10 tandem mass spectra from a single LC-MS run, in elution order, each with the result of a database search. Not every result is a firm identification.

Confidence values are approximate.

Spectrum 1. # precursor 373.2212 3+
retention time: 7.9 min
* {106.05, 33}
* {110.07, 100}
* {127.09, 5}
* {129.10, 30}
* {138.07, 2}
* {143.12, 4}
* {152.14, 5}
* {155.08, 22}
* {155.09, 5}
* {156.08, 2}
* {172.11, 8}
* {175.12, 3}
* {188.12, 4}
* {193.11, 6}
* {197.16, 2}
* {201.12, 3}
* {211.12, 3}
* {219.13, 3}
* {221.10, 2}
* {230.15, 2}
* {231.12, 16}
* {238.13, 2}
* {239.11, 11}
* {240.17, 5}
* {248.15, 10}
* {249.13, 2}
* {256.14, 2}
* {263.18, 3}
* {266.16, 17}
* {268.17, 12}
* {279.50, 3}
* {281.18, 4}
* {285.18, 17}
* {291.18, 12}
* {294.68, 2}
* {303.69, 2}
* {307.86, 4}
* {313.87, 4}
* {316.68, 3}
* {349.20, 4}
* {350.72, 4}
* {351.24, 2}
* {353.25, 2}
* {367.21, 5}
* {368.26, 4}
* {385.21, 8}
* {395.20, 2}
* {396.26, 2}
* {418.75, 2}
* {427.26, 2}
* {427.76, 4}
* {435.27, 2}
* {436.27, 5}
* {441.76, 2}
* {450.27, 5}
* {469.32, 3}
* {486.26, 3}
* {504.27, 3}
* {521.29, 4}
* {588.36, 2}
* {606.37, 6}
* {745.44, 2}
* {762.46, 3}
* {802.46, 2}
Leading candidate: HKHTKPGLLS - firm
Intensity explained: 58%
Cleavages seen: 5 of 9
Termini: one end was not made by the enzyme
Residues whose order the peaks leave open: H1-K2, H3-T4, P6-L8
Fragment annotation: y1 at 106.05; H immonium at 110.07; int. PG-CO at 127.09; int. PG at 155.08; b3-H2O^2 at 193.11; y2-H2O at 201.12; int. HT-CO at 211.12; y2 at 219.13; int. HT-H2O at 221.10; int. TK at 230.15; int. HT at 239.11; b2-H2O at 248.15; b2-NH3 at 249.13; b2 at 266.16; int. PGL at 268.17; b5^2 at 316.68; int. KHT-H2O at 349.20; int. KHT at 367.21; b3-H2O at 385.21; int. KPGL at 396.26; b8^2 at 450.27; b4-H2O at 486.26; b4 at 504.27

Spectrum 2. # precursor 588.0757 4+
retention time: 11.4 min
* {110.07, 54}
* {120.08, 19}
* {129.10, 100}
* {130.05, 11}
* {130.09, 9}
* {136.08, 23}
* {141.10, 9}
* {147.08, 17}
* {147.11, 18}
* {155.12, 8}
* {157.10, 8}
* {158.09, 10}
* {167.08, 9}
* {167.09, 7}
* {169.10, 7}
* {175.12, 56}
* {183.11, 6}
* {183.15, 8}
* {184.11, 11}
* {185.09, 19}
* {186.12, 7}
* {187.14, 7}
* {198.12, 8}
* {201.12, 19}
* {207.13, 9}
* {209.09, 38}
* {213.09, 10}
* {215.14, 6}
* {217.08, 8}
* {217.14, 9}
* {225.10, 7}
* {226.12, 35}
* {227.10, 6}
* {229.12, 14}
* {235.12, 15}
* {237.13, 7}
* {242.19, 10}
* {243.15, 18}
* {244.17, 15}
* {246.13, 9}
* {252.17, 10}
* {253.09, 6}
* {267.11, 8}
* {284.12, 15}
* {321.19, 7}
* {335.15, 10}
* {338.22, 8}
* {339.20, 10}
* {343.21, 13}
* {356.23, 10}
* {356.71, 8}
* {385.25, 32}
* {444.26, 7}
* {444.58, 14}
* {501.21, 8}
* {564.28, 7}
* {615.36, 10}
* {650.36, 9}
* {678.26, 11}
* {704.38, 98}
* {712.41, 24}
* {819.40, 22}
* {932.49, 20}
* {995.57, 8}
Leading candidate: TDLKPSHIEPHVPSVPSGKPAR - good
Intensity explained: 18%
Cleavages seen: 6 of 21
Termini: one end was not made by the enzyme
Residues whose order the peaks leave open: T1-D2, L3-V12, P13-V15, S17-K19, P20-A21
Fragment annotation: H immonium at 110.07; y1-NH3 at 158.09; y1 at 175.12; b2 at 217.08; y3 at 343.21; y7^2 at 356.71; y6 at 615.36; y7 at 712.41; y10 at 995.57

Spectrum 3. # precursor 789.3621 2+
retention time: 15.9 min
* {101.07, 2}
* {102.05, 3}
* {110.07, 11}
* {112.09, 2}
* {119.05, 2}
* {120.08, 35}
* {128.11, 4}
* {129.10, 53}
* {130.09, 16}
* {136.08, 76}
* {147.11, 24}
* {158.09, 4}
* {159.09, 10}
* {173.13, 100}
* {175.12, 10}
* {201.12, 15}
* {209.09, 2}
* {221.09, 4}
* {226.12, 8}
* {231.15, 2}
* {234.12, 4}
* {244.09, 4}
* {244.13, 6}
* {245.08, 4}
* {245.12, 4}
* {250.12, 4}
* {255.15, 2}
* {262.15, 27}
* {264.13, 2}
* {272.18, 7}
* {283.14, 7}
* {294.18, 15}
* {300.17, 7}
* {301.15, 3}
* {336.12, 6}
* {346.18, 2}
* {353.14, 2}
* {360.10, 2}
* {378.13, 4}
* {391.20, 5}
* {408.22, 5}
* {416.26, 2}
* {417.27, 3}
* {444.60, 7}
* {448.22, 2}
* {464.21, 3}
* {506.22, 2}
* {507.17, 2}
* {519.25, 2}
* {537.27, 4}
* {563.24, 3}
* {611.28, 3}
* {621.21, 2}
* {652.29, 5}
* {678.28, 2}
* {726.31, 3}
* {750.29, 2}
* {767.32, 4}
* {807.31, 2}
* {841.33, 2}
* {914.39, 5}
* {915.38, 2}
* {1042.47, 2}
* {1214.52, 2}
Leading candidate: SIYGN(deam)KFDDENFK - good
Intensity explained: 72%
Cleavages seen: 8 of 12
Residues whose order the peaks leave open: S1-I2, Y3-K6
Fragment annotation: E immonium at 102.05; F immonium at 120.08; y1-H2O at 129.10; y1-NH3 at 130.09; Y immonium at 136.08; y1 at 147.11; a2 at 173.13; b2 at 201.12; int. YG at 221.09; int. EN at 244.09; int. N(deam)K at 244.13; int. DE at 245.08; y2 at 294.18; int. GN(deam)K at 301.15; int. YGN(deam) at 336.12; b3-H2O at 346.18; int. DDE at 360.10; int. FDD at 378.13; y3-NH3 at 391.20; y3 at 408.22; int. GN(deam)KF at 448.22; int. YGN(deam)K at 464.21; int. N(deam)KFD at 506.22; int. FDDE at 507.17; y4-H2O at 519.25; y4 at 537.27; y5 at 652.29; y6-NH3 at 750.29; y6 at 767.32; y7 at 914.39

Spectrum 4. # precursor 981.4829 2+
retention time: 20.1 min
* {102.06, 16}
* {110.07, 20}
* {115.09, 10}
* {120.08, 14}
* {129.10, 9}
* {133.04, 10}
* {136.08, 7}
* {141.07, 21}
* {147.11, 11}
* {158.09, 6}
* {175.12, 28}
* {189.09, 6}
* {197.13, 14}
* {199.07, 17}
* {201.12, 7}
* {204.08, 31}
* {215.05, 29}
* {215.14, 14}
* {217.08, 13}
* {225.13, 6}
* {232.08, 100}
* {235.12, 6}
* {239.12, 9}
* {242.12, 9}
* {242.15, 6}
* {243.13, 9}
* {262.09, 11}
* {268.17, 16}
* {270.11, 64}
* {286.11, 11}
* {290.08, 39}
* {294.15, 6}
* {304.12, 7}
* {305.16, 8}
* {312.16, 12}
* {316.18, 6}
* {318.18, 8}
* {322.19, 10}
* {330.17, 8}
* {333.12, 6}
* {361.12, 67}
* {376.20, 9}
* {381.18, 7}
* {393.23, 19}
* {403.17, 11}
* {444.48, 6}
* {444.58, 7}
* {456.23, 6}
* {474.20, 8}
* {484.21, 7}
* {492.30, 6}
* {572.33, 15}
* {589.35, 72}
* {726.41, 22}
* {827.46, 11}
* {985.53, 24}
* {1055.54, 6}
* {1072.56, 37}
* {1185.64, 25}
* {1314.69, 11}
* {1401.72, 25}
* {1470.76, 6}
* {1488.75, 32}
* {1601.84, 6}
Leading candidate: AC(cam)ELSSELSGTTHPVAFR - fair
Fragment annotation: E immonium at 102.06; H immonium at 110.07; F immonium at 120.08; C(cam) immonium at 133.04; y1-NH3 at 158.09; y1 at 175.12; int. SE-CO at 189.09; int. PV at 197.13; int. SE-H2O at 199.07; int. LS at 201.12; a2 at 204.08; int. EL-CO at 215.14; int. SE at 217.08; b2 at 232.08; int. HP at 235.12; int. TH at 239.12; int. EL at 243.13; int. C(cam)E-CO at 262.09; int. PVA at 268.17; int. SSE-H2O at 286.11; int. C(cam)E at 290.08; int. SSE at 304.12; y2-NH3 at 305.16; int. ELS-H2O at 312.16; int. VAF at 318.18; y2 at 322.19; int. ELS at 330.17; a3 at 333.12; b3 at 361.12; y3-NH3 at 376.20; y3 at 393.23; b4 at 474.20; y4 at 492.30; y5-NH3 at 572.33; y5 at 589.35; y6 at 726.41; y7 at 827.46; y9 at 985.53; y10-NH3 at 1055.54; y10 at 1072.56; y11 at 1185.64; y12 at 1314.69; y13 at 1401.72; y14 at 1488.75; y15 at 1601.84

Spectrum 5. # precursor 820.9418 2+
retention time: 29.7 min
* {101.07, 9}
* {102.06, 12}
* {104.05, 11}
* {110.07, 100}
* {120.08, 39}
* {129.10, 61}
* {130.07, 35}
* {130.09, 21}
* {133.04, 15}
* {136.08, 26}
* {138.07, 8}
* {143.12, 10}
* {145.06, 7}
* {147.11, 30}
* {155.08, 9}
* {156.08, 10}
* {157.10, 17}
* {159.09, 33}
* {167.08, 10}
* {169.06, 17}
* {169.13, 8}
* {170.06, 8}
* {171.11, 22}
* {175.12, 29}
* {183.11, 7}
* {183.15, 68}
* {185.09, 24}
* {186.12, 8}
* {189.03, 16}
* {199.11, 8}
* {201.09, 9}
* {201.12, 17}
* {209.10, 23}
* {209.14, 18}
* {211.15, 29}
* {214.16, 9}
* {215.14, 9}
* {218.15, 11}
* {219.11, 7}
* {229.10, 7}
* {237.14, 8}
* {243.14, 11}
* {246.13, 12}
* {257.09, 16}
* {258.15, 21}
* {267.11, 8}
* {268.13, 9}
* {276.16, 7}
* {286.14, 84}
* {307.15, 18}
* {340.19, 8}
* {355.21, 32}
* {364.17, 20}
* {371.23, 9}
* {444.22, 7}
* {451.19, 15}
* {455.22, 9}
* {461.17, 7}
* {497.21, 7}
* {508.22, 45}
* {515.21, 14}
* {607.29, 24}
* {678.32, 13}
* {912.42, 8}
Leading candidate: LGDLPSTGGDIFIHAK - speculative
Fragment annotation: H immonium at 110.07; F immonium at 120.08; y1-H2O at 129.10; y1-NH3 at 130.09; a2 at 143.12; y1 at 147.11; b2 at 171.11; y2-NH3 at 201.12; y2 at 218.15; a3 at 258.15; b3-H2O at 268.13; b3 at 286.14; y3 at 355.21; int. PSTGGD at 515.21

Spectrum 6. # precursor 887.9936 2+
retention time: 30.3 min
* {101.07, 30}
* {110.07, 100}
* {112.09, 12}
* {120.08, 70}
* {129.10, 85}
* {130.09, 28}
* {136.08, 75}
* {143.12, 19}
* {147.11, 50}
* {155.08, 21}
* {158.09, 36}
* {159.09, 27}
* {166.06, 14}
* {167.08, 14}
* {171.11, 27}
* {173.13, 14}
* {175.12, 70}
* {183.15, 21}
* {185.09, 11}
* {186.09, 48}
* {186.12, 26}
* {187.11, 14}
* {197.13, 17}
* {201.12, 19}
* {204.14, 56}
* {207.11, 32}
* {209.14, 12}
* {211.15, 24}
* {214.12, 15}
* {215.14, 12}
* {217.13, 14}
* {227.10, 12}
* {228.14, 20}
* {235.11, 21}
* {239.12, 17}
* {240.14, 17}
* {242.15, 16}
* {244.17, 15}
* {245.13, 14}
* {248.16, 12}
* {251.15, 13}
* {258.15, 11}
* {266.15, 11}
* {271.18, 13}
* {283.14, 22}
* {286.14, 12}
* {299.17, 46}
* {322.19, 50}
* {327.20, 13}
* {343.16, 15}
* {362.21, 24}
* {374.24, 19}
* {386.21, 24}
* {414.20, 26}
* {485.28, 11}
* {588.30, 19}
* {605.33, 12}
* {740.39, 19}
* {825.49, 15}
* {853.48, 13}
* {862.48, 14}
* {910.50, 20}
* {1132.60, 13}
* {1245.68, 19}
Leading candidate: RGWAPTAIGYSLQGLGK - good
Intensity explained: 38%
Cleavages seen: 6 of 16
Termini: one end was not made by the enzyme
Residues whose order the peaks leave open: R1-A7, Y10-Q13, G14-L15
Fragment annotation: Q immonium at 101.07; R-NH3 immonium at 112.09; y1-H2O at 129.10; y1-NH3 at 130.09; Y immonium at 136.08; y1 at 147.11; W immonium at 159.09; y2-H2O at 186.12; y2-NH3 at 187.11; y2 at 204.14; int. GLG at 228.14; int. AIG at 242.15; int. LQG at 299.17; y4 at 374.24; int. SLQG at 386.21; y5-NH3 at 485.28; b7 at 740.39; a8 at 825.49; b8 at 853.48; b9 at 910.50

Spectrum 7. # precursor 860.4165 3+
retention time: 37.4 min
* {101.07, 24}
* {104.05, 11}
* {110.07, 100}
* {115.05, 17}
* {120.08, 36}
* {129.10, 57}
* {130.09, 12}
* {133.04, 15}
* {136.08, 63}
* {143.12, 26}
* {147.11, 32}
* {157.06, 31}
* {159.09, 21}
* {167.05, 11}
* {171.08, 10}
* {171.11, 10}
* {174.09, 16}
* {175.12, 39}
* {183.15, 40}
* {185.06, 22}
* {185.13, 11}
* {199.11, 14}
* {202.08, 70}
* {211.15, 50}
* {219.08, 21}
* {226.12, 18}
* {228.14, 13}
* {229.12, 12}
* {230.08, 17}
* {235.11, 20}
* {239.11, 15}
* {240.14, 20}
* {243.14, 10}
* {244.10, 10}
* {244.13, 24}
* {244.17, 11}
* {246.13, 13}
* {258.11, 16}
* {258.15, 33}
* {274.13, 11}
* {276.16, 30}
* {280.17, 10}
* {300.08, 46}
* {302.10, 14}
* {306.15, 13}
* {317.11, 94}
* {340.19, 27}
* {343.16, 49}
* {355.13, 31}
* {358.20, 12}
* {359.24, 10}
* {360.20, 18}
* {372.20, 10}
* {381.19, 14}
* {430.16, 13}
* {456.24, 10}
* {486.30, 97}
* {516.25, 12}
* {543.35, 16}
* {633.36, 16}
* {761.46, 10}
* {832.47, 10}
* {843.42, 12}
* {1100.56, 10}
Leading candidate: SNDMQDDAVHTAAYALDKFPLEK - good
Intensity explained: 69%
Cleavages seen: 7 of 22
Termini: one end was not made by the enzyme
Residues whose order the peaks leave open: S1-N2, M4-D17, P20-L21
Fragment annotation: Q immonium at 101.07; M immonium at 104.05; H immonium at 110.07; F immonium at 120.08; y1-H2O at 129.10; y1-NH3 at 130.09; Y immonium at 136.08; int. AV-CO at 143.12; y1 at 147.11; int. AV at 171.11; a2 at 174.09; int. PL-CO at 183.15; b2-NH3 at 185.06; int. AL at 185.13; b2 at 202.08; int. PL at 211.15; int. LD at 229.12; int. ND at 230.08; int. AY at 235.11; int. HT at 239.11; int. LE at 243.14; int. QD at 244.10; int. DK at 244.13; y2-H2O at 258.15; y2 at 276.16; b3-NH3 at 300.08; int. DDA at 302.10; int. AAY at 306.15; b3 at 317.11; int. PLE at 340.19; int. HTAA at 381.19; int. QDDA at 430.16; y4 at 486.30; y5 at 633.36; y6 at 761.46

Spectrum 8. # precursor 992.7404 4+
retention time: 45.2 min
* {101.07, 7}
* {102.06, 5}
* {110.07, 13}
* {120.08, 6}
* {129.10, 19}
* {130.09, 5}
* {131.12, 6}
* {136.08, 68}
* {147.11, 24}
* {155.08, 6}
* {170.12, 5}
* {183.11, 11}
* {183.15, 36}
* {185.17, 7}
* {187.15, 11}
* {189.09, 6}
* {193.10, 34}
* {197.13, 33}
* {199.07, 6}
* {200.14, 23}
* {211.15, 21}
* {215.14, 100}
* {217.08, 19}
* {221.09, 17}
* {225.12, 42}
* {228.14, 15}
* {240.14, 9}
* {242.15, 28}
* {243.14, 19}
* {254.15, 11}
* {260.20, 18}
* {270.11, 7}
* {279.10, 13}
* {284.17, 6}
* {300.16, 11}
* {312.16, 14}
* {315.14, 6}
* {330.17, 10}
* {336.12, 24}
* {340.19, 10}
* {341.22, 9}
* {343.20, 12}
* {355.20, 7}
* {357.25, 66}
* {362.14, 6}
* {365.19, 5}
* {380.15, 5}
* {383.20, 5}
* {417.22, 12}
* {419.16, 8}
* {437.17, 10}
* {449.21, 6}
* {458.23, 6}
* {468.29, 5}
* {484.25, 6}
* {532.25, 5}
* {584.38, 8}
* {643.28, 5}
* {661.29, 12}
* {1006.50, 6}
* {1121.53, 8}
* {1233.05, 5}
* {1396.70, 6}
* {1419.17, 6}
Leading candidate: ELGYDTLQVLN(deam)GPLEKEEEFHEFKDFC(cam)DNLPLK - fair; alternatively ELGYDTLQVLNGPLEKEEEFHEFKDFC(cam)DNLPLK isolated at M+1 - speculative
Fragment annotation for the first candidate: Q immonium at 101.07; a1 at 102.06; H immonium at 110.07; F immonium at 120.08; y1-H2O at 129.10; y1-NH3 at 130.09; Y immonium at 136.08; y1 at 147.11; int. GP at 155.08; int. PL-CO at 183.15; int. GY-CO at 193.10; int. DT-H2O at 199.07; int. QV-CO at 200.14; int. PL at 211.15; a2 at 215.14; int. DT at 217.08; int. GY at 221.09; b2-H2O at 225.12; int. QV at 228.14; int. LQ at 242.15; b2 at 243.14; y2 at 260.20; int. YD at 279.10; b3 at 300.16; int. DTL-H2O at 312.16; int. DTL at 330.17; int. GYD at 336.12; int. PLE at 340.19; int. LQV at 341.22; int. TLQ at 343.20; y3 at 357.25; int. LN(deam)GP at 383.20; y10^3 at 417.22; int. GYDT at 437.17; int. LGYD at 449.21; y5 at 584.38; b6-H2O at 661.29; y8 at 1006.50; y9 at 1121.53; y11 at 1396.70

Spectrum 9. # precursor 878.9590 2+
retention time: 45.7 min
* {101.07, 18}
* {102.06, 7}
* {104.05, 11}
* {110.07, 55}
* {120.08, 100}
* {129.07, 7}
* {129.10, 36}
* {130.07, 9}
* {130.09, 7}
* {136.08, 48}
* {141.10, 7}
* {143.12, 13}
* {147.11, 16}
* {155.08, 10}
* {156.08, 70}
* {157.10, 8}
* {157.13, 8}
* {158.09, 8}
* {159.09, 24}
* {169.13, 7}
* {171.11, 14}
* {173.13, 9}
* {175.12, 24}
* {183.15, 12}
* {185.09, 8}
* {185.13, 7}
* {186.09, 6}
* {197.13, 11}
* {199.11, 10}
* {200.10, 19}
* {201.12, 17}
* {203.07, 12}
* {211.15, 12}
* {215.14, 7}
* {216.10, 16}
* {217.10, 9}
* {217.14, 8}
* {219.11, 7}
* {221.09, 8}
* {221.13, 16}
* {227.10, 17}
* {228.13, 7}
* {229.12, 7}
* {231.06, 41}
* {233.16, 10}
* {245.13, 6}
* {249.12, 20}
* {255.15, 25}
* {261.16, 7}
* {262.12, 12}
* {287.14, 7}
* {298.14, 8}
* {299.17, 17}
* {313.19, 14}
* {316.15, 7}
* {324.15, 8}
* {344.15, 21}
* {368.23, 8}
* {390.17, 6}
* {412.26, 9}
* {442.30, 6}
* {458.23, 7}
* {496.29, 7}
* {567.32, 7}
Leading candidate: DDLFNTNASIVAQLVH - fair
Fragment annotation: Q immonium at 101.07; H immonium at 110.07; F immonium at 120.08; y1 at 156.08; a2 at 203.07; b2 at 231.06; y2 at 255.15; int. TNA at 287.14; int. VAQ at 299.17; int. AQL at 313.19; a3 at 316.15; b3 at 344.15; y3 at 368.23; int. IVAQ at 412.26; y4 at 496.29; y5 at 567.32

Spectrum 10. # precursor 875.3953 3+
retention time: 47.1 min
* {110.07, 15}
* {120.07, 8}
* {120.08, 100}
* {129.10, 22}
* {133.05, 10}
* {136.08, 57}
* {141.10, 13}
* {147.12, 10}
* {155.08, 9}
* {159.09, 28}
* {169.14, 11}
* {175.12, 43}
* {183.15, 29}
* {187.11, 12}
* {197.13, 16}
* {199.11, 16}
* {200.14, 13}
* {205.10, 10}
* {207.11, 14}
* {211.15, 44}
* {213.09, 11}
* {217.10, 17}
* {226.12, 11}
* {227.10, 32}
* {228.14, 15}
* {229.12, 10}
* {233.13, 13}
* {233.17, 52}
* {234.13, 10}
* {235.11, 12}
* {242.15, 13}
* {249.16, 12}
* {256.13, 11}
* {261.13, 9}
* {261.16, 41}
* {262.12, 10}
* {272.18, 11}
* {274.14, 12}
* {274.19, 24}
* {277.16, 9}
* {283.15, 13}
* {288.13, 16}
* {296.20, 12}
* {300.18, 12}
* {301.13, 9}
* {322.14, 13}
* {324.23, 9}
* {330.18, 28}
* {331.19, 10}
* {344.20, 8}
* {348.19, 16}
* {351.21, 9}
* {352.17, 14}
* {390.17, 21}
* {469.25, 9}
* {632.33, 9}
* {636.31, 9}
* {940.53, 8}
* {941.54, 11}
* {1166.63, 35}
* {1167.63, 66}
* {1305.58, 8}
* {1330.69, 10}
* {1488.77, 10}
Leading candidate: unknown

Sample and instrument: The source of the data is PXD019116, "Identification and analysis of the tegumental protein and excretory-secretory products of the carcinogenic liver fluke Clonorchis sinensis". Species in the dataset: Rattus norvegicus and Clonorchis sinensis. Proteins in urea lysis buffer were acetone precipitated, reduced, alkylated and trypsin digested, then desalted on Strata X SPE. NanoLC (EASY-nLC 1000, C18) coupled to an LTQ Orbitrap Elite, data-dependent top-20 HCD. Proteolytic enzyme: trypsin. MS/MS acquired on LTQ Orbitrap Elite.